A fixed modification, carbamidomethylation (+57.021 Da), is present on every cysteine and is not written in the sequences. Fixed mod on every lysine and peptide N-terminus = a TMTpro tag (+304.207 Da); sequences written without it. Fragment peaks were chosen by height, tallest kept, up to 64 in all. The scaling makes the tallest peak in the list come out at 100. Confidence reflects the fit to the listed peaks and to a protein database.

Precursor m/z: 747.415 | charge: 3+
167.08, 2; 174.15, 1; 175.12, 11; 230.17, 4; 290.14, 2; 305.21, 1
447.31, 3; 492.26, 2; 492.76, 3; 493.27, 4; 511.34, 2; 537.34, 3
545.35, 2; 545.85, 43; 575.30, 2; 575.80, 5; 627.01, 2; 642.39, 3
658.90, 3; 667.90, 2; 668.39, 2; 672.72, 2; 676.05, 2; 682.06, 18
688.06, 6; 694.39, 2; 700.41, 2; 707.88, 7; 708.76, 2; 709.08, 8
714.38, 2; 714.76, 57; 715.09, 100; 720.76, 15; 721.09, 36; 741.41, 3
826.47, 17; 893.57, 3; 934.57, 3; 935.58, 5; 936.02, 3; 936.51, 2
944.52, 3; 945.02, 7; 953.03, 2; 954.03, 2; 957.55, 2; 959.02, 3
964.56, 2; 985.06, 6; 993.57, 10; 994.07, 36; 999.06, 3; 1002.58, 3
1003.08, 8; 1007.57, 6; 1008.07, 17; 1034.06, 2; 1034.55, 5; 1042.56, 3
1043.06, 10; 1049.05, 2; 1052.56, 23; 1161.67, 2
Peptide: KRQS[Phospho]PEPSPVTLGR
Match confidence: near certain
Modifications: phosphorylation on S4 | Molecular formula: C82[13C]14H165N24[15N]4O30P | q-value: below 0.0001 | Protein: Bromodomain adjacent to zinc finger domain protein 1A (BAZ1A, Q9NRL2) | Position in protein: 1410-1423 | Organism: Homo sapiens | Observed mass: 2239.223 Da
Assigned peaks:
- 715.09: precursor-H3PO4^3 13C
- 714.76: precursor-H3PO4^3
- 545.85: b4-H3PO4^2
- 1052.56: y10
- 826.47: y8
- 175.12: y1
- 707.88: b6^2
- 1034.55: y10-H2O
- 658.90: b6-H3PO4^2
- 741.41: precursor-H2O^3
- 447.31: b2^2
- 642.39: y6
- 511.34: b3^2
- 305.21: cleaved tag

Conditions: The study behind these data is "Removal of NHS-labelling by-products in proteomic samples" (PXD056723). Organisms in this study: Homo sapiens and Bos taurus. Sample conditions: strain: Expi293; material: cell line tryptic peptides; treatment: pooled quench conditions; extract: phosphopeptide enriched (Zr IMAC); pooled channels: Tris, hydroxylamine, methylamine quench. Digestion protease: trypsin. Spectra were recorded on Orbitrap Ascend using HCD fragmentation.